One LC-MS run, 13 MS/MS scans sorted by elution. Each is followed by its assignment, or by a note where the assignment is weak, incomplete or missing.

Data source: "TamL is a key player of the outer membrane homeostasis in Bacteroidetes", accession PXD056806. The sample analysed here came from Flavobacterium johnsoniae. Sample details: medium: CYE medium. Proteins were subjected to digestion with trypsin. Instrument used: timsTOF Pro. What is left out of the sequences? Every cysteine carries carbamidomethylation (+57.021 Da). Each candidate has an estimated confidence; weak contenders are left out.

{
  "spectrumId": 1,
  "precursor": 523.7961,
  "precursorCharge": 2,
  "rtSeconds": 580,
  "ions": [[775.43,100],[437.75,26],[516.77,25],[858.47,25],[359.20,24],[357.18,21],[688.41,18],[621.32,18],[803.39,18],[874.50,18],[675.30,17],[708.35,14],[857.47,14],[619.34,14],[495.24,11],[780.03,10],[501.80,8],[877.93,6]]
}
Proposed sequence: ATVSLKENGK (moderate)
Fragment assignments: 775.43 = y7 | 437.75 = y8 2+ | 359.20 = b4 | 688.41 = y6 | 874.50 = y8 | 857.47 = y8-NH3

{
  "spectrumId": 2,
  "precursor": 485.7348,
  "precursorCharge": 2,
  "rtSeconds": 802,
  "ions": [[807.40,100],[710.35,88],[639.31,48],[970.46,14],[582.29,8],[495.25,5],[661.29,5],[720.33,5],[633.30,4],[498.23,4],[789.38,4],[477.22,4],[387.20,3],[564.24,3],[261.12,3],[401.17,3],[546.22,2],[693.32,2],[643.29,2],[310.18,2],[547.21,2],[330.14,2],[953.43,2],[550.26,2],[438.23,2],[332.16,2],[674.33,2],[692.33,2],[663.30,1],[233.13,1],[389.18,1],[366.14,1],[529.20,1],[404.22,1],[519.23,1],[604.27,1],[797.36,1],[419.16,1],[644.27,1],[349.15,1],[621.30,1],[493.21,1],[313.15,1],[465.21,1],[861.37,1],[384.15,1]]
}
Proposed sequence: YPAGSGQYK (very strong)
Protein: RagB/SusD domain protein (Fjoh_0404, A5FMX2)
Fragment assignments: 807.40 = y8 | 710.35 = y7 | 639.31 = y6 | 970.46 = prec | 582.29 = y5 | 495.25 = y4 | 661.29 = b7 | 633.30 = a7 | 789.38 = y8-H2O | 477.22 = prec-NH3 2+ | 261.12 = b2 | 693.32 = y7-NH3 | 643.29 = b7-H2O | 310.18 = y2 | 330.14 = internal GSGQ | 438.23 = y3 | 332.16 = b3 | 692.33 = y7-H2O | 233.13 = a2 | 389.18 = b4 | 644.27 = b7-NH3 | 349.15 = internal GQY | 621.30 = y6-H2O | 313.15 = internal PAGS

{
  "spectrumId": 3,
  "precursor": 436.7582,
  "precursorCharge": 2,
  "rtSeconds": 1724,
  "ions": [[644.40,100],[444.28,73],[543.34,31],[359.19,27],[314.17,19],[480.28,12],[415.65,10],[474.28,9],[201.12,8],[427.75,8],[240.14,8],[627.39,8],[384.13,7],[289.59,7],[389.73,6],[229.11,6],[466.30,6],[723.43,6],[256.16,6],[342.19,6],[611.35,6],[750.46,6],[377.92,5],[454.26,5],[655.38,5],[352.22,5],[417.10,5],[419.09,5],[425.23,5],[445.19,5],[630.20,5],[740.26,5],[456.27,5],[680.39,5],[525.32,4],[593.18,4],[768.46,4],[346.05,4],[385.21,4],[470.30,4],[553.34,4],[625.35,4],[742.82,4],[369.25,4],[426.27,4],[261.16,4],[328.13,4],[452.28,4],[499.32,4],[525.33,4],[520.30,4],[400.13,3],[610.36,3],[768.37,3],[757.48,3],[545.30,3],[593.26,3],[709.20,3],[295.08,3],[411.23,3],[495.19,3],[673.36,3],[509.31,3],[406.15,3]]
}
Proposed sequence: DLTVLTT[Dehydrated]K (weak); DLTVLT[Dehydrated]TK (very weak)
Fragment assignments (best match): 644.40 = y6 | 444.28 = y4 | 543.34 = y5 | 314.17 = y3-NH3 | 427.75 = prec-H2O 2+ | 229.11 = b2 | 625.35 = b6-H2O | 426.27 = y4-H2O | 525.33 = y5-H2O | 757.48 = y7 | 411.23 = b4-H2O

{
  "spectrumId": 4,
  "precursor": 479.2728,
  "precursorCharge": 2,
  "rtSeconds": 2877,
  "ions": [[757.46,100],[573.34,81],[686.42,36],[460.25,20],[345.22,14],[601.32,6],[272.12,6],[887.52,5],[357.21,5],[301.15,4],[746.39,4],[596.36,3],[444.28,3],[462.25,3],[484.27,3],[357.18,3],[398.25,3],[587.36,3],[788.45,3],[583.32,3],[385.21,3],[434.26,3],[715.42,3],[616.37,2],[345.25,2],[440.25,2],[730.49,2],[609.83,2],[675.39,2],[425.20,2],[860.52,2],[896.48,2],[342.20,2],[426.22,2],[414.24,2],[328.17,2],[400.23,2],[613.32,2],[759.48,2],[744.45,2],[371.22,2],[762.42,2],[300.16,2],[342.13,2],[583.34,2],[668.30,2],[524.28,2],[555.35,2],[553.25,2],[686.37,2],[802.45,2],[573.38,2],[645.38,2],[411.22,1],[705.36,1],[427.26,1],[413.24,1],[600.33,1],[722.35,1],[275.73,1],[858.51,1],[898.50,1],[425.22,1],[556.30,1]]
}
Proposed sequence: AQ[Deamidated]ALLDAVR (very strong)
Fragment assignments: 757.46 = y7 | 573.34 = y5 | 686.42 = y6 | 460.25 = y4 | 345.22 = y3 | 272.12 = b3 | 385.21 = b4 | 342.20 = internal LLD | 613.32 = b6 | 300.16 = internal LDA | 427.26 = internal Q[Deamidated]ALL | 413.24 = internal ALLD | 556.30 = y5-NH3

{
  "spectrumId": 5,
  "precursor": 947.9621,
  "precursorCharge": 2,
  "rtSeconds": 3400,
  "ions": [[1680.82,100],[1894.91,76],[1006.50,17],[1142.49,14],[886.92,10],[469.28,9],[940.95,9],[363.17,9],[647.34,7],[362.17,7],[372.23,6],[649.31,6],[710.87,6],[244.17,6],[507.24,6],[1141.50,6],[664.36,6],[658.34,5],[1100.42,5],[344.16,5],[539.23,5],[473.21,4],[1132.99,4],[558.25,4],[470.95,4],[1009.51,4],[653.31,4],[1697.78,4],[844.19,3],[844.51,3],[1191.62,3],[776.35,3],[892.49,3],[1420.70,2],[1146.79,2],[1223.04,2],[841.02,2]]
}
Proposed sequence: DVPYTEALDIDGHPQPK (strong)
Protein: RagB/SusD domain protein (Fjoh_0404, A5FMX2)
Fragment assignments: 1680.82 = y15 | 1894.91 = prec | 1006.50 = y9 | 469.28 = y4 | 362.17 = internal PYT | 372.23 = y3 | 710.87 = y13 2+ | 244.17 = y2 | 558.25 = b5-H2O | 776.35 = b7 | 1420.70 = y13

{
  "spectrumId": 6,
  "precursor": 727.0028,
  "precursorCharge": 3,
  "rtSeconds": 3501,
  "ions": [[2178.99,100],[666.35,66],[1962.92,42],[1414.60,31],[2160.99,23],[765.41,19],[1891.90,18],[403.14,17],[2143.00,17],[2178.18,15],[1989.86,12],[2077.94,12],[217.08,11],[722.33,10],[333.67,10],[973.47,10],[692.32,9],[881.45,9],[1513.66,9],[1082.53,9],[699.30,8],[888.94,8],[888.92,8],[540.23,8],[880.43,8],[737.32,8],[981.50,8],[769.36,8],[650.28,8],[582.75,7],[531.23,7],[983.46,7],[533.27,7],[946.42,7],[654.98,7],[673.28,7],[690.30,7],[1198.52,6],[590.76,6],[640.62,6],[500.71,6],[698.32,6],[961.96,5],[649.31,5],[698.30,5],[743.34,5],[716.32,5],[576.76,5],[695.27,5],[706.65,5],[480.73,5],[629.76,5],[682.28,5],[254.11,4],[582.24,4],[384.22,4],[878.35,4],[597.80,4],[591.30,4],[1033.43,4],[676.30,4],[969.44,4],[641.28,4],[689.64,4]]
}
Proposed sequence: unidentified

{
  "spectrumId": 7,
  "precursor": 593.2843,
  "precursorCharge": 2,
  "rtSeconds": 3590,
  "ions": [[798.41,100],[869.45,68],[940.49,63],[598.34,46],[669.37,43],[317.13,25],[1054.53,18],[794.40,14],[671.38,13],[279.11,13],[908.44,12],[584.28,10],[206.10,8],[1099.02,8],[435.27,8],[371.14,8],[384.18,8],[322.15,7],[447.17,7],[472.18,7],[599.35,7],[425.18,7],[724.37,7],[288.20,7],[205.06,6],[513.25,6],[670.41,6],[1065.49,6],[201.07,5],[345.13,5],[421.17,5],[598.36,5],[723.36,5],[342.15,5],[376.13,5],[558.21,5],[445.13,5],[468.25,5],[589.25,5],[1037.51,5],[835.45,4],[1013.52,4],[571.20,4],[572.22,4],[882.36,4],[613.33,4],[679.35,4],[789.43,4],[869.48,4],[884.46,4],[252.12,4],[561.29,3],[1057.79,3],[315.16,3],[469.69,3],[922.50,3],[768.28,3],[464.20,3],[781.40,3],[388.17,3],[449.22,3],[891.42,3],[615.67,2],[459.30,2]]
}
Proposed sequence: MNAAEAYFLR (strong)
Protein: Susd and RagB outer membrane lipoprotein (SAMN05444388_10227, A0A1M5IBB6)
Fragment assignments: 798.41 = y6 | 869.45 = y7 | 940.49 = y8 | 598.34 = y4 | 669.37 = y5 | 317.13 = b3 | 1054.53 = y9 | 584.28 = prec-H2O 2+ | 435.27 = y3 | 371.14 = b4-NH3 | 288.20 = y2 | 1037.51 = y9-NH3 | 781.40 = y6-NH3 | 388.17 = b4

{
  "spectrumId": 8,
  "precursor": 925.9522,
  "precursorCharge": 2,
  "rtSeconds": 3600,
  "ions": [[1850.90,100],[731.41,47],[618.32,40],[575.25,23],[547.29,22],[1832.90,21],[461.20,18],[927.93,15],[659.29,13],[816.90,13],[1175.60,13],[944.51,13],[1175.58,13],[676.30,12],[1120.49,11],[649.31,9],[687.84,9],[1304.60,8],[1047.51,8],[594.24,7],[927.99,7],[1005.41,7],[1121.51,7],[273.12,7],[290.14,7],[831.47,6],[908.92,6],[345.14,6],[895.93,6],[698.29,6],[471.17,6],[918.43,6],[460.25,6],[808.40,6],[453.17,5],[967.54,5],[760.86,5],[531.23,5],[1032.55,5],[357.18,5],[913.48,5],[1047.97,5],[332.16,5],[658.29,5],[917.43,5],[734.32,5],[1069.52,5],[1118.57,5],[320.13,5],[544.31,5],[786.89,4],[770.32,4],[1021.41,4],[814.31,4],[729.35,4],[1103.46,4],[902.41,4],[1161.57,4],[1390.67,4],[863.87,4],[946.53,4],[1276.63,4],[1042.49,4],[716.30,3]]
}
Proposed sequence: SMLENTGSSNVLASAVDR (very strong)
Protein: Iron complex outermembrane recepter protein (SAMN05444388_101738, A0A1M5H7Y5)
Fragment assignments: 731.41 = y7 | 618.32 = y6 | 575.25 = b5 | 547.29 = y5 | 461.20 = b4 | 816.90 = y16 2+ | 1175.60 = y12 | 944.51 = y9 | 676.30 = b6 | 1120.49 = b11 | 1304.60 = b13 | 273.12 = y2-NH3 | 290.14 = y2 | 345.14 = internal ENT | 460.25 = y4 | 808.40 = y16-NH3 2+ | 332.16 = b3 | 658.29 = b6-H2O | 917.43 = prec-NH3 2+ | 1118.57 = y11 | 1021.41 = b10 | 1103.46 = b11-NH3 | 1390.67 = y14 | 1276.63 = y13 | 716.30 = b7-NH3

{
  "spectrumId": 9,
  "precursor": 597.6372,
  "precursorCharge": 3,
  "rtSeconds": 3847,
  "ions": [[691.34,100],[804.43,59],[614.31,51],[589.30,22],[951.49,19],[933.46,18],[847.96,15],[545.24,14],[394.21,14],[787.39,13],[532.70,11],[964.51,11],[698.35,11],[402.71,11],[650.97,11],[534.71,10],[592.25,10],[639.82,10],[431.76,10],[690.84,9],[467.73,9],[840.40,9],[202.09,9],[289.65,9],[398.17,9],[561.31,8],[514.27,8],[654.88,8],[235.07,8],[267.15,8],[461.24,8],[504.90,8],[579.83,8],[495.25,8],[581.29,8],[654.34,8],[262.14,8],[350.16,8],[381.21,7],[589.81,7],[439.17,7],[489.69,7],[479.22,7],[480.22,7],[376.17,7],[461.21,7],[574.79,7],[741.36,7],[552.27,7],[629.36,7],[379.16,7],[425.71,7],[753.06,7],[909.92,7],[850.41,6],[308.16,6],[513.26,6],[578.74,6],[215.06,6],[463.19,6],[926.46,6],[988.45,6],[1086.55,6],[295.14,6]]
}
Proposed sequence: NPTVTTPEFLFT[Dehydrated]NAEK (very weak)
Fragment assignments: 691.34 = y6 | 804.43 = y7 | 614.31 = b6 | 589.30 = y10 2+ | 951.49 = y8 | 933.46 = y8-H2O | 394.21 = b4-H2O | 787.39 = y7-NH3 | 402.71 = y7 2+ | 639.82 = y11 2+ | 467.73 = y8-NH3 2+ | 840.40 = b8 | 461.24 = y4 | 495.25 = b5-H2O | 513.26 = b5 | 295.14 = b3-H2O

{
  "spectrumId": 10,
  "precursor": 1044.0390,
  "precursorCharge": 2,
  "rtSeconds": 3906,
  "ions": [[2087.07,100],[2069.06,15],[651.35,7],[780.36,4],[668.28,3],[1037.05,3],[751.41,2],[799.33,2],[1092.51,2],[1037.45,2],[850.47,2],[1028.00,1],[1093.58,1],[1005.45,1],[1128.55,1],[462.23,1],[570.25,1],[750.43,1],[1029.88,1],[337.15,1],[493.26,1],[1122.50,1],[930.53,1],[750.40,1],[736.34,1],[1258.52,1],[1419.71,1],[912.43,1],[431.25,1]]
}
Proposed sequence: QPESQNLNEVVVVGYGVQK (weak)
Fragment assignments: 2087.07 = prec | 651.35 = y6 | 780.36 = b7-NH3 | 570.25 = b5 | 750.43 = y7 | 337.15 = b3-H2O | 1122.50 = b10-NH3 | 1419.71 = b13-NH3

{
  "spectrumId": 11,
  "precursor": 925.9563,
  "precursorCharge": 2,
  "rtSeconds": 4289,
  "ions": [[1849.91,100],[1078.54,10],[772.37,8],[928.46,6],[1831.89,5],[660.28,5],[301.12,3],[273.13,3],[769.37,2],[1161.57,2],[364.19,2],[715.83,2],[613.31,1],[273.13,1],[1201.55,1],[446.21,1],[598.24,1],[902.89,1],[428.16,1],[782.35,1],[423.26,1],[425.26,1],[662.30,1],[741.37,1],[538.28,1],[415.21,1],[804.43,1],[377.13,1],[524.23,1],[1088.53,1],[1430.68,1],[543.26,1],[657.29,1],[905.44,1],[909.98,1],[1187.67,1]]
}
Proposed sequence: HYLMN[Deamidated]IPTNDIDLYK (weak); HYLMNIPTNDIDLYK selected as M+1 (very weak)
Fragment assignments (best match): 1078.54 = y9 | 660.28 = b5 | 301.12 = b2 | 273.13 = a2 | 423.26 = y3 | 538.28 = y4 | 543.26 = b9 2+

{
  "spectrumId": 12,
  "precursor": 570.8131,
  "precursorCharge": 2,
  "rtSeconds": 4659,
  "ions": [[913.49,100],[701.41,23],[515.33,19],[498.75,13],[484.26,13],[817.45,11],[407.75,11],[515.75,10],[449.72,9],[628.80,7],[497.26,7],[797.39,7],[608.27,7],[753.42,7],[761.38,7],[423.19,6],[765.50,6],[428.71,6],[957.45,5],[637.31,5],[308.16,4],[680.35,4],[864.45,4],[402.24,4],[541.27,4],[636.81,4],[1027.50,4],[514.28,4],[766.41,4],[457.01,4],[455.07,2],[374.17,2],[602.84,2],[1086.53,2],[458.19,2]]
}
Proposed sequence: INPDWIGGIR (very strong)
Protein: SusC-like TonB-dependent receptor (Fjoh_0403, A5FMY7)
Fragment assignments: 913.49 = y8 | 701.41 = y6 | 515.33 = y5 | 608.27 = b5-H2O | 423.19 = b4-NH3 | 308.16 = b3-NH3 | 402.24 = y4 | 514.28 = y9 2+

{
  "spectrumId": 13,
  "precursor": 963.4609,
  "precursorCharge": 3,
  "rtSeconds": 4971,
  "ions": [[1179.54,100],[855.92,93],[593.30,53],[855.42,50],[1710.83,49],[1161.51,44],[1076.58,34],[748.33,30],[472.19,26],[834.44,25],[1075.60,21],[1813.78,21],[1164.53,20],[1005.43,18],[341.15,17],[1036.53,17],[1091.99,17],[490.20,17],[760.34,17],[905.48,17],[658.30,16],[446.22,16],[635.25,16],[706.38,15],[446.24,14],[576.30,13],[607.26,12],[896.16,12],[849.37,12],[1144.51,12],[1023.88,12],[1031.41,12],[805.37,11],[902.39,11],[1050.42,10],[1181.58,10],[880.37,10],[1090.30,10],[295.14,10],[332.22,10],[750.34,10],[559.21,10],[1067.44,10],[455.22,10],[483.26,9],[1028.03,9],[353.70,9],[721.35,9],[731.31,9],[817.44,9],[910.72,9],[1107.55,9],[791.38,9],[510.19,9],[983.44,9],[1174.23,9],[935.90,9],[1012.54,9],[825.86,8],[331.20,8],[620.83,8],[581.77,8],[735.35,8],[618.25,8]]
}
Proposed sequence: LMNTEN[Deamidated]NFTLPGADMYLGAQLFDGVR (very weak); LMNTENN[Deamidated]FTLPGADMYLGAQLFDGVR (very weak); LMN[Deamidated]TENNFTLPGADMYLGAQLFDGVR (very weak)
Protein: Porin (SAMN05444388_101124, A0A1M5FVJ1)
Fragment assignments (best match): 1179.54 = b10 | 855.92 = y16 2+ 13C | 593.30 = y5 | 855.42 = y16 2+ | 1161.51 = b10-H2O | 472.19 = internal PGADM | 834.44 = y7 | 1075.60 = y10 | 1813.78 = b16 | 341.15 = internal PGAD | 905.48 = y8 | 635.25 = internal PGADMY | 706.38 = y6 | 446.24 = y4 | 353.70 = y6 2+ | 331.20 = y3